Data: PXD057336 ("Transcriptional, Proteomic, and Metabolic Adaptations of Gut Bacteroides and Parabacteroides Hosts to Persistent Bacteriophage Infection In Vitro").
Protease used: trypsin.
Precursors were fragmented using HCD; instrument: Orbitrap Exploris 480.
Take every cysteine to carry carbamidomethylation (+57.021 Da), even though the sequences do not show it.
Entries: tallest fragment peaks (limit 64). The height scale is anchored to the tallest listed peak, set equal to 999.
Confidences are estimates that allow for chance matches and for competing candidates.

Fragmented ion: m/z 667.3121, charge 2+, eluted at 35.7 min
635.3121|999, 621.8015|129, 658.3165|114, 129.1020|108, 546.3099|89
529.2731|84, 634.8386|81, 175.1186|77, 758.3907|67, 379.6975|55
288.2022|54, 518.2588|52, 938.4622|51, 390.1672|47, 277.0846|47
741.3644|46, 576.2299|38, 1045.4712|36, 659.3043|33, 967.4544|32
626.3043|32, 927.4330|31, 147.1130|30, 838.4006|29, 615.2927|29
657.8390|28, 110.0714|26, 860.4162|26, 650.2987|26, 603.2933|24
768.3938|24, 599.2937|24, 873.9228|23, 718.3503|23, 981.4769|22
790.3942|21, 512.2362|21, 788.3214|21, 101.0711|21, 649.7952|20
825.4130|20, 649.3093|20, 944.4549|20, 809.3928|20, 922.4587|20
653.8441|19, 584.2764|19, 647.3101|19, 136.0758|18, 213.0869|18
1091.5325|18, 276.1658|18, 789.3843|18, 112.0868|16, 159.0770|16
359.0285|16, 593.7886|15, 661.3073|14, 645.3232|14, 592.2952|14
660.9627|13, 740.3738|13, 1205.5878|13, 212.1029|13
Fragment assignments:
175.1186	y1 +R
546.3099	y5
758.3907	y7 +PD
379.6975	y7++
944.4549	y9 +GE
529.2731	y10++ +L
593.7886	y11++ +E
277.0846	b2 +M[Oxidation]E
390.1672	b3 +L
576.2299	b5 +GE
788.3214	b7 +PD
740.3738	y7-H2O
741.3644	y7-NH3
927.4330	y9-NH3
213.0869	b2-CH4SO
512.2362	b5-CH4SO
635.3121	precursor-CH4SO++
658.3165	precursor-H2O++
584.2764	internal PDASGR
112.0868	R-NH3 immonium
First choice: M[Oxidation]ELGEPDASGRR (confident, 99%)
Mods: oxidation on M1 | Chemical formula: C52H88N18O21S | Calculated mass: 1332.6092 Da | Precursor error: +0.3 ppm | Explained intensity: 58% | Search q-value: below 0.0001 | Measured neutral mass: 1332.610 Da